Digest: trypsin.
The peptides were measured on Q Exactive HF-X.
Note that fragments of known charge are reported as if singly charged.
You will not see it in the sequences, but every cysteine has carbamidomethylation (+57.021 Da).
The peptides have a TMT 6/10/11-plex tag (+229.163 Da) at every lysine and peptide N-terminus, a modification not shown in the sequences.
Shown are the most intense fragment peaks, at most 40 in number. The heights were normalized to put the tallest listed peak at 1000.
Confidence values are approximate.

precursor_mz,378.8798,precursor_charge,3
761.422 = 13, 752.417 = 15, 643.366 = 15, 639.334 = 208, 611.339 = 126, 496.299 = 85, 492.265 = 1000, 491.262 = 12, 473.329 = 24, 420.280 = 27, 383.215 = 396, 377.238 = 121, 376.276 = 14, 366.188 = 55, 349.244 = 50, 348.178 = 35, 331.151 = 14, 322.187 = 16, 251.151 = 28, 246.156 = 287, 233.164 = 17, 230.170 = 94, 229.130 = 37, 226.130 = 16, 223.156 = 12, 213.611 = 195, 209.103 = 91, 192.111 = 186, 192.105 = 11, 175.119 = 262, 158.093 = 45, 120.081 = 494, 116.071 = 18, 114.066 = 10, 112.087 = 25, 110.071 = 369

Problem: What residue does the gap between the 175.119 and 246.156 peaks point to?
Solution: Difference 71.037, in line with alanine (A) (residue mass 71.037).

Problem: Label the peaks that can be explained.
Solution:
b_2 492.27
F immonium 120.08
y_3 383.22
H immonium 110.07
y_2 246.16
y_1 175.12
b_3 639.33
y_3^2 192.11
a_3 611.34
b_1 377.24
whole tag 230.17
int HA 209.10
y_4 496.30
y_3-NH3 366.19
a_1 349.24
y_1-NH3 158.09
y_2-NH3 229.13
int LH 251.15
R-NH3 immonium 112.09
y_5^2 322.19
y_5 643.37
b_4 752.42
int LH-CO 223.16

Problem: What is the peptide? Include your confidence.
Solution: FDFLHAR, probability 0.99

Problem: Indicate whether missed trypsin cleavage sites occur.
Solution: No, none.

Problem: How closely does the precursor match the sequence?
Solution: Calculated m/z 378.8801 implies an error of -0.8 ppm.

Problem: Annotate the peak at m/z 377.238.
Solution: Identity of m/z 377.238: b_1 - the first residue (F), charge 1+.

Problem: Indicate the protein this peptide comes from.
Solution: Cytochrome b-c1 complex subunit 6, mitochondrial (UQCRH, P07919), residues 72 to 78.